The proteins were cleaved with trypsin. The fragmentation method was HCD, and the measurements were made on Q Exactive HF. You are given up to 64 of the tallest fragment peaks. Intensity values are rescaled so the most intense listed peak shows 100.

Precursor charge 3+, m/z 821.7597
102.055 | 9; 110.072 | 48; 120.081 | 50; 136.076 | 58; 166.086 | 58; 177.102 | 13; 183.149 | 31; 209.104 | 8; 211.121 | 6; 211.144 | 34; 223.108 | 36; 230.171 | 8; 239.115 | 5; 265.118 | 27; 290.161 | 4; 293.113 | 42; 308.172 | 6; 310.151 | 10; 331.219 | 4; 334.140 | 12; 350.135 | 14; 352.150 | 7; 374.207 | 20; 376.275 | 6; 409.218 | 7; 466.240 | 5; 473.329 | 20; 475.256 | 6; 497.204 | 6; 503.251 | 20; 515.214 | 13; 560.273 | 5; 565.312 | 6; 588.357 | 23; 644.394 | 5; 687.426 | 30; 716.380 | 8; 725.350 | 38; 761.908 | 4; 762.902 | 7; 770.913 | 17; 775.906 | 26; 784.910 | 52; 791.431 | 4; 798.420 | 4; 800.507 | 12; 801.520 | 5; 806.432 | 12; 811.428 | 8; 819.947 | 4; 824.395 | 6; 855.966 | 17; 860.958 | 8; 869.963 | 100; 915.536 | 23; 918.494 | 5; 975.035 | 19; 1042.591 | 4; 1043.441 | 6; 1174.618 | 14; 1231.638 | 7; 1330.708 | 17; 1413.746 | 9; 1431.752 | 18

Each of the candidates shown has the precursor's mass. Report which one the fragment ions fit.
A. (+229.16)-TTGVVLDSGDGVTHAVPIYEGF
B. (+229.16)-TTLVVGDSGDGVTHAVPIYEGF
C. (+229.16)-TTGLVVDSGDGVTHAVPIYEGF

Pick A, (+229.16)-TTGVVLDSGDGVTHAVPIYEGF. For the b and y ions, the match counts are 18 for A, 16 for B and 16 for C.

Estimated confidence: 0.99
Peaks accounted for:
mz,ion
166.086,y1 +F
223.108,y2 +G
352.150,y3 +E
515.214,y4 +Y
725.350,y6 +PI
331.219,b1 +(+229.16)-T
588.357,b4 +TGV
687.426,b5 +V
800.507,b6 +L
915.536,b7 +D
1174.618,b10 +SGD
1231.638,b11 +G
1330.708,b12 +V
1431.752,b13 +T
784.910,b14++ +H
869.963,b16++ +AV
918.494,b17++ +P
975.035,b18++ +I
334.140,y3-H2O
497.204,y4-H2O
1413.746,b13-H2O
775.906,b14-H2O++
811.428,b15-H2O++
860.958,b16-H2O++
183.149,int(PI-CO)
209.104,int(HA)
211.121,int(TH-CO)
211.144,int(PI)
239.115,int(TH)
265.118,int(YE-CO)
293.113,int(YE)
308.172,int(HAV)
310.151,int(THA)
350.135,int(YEG)
374.207,int(PIY)
409.218,int(VTHA)
503.251,int(PIYE)
560.273,int(PIYEG)
102.055,imm. E
110.072,imm. H
120.081,imm. F
136.076,imm. Y
230.171,cleaved tag